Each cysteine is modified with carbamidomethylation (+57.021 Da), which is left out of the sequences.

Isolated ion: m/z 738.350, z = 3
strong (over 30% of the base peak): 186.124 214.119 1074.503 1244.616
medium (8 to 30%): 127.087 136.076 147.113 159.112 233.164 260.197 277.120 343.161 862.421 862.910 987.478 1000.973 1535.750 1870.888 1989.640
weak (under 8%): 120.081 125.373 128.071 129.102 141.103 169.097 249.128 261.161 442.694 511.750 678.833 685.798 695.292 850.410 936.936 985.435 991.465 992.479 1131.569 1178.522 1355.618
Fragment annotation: y1 +K (147.113), y2 +L (260.197), y8 (850.410), y9 +H (987.478), y10 +S (1074.503), y12 +GL (1244.616), y14 +YQ (1535.750), y16²⁺ +ST (862.421), y17 +F (1870.888), b2 +NV (214.119), b3 +E (343.161), y1-H2O (129.102), y13-NH3 (1355.618), y18-H2O²⁺ (991.465), a2 (186.124), int EF (277.120), immonium F (120.081), immonium Y (136.076)
Top hit: NVEFSTYQGLSHSSSEAELK (0.99)
Mods: none
Formula: C95H145N25O36
Theoretical neutral mass: 2212.0284 Da
Share of listed intensity explained: 67%
Organism: Trichoplusia ni
Neutral mass: 2212.028 Da

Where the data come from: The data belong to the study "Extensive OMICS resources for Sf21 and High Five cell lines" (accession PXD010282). The study's record names Spodoptera frugiperda and Trichoplusia ni. The sample: strain: High Five; material: cells; extract: tryptic peptides, high pH reversed-phase prefractionated; method: MaxQuant Andromeda peak list, HCD FTMS. enzyme=trypsin. The software merged each recognised isotope cluster into one peak at charge 1.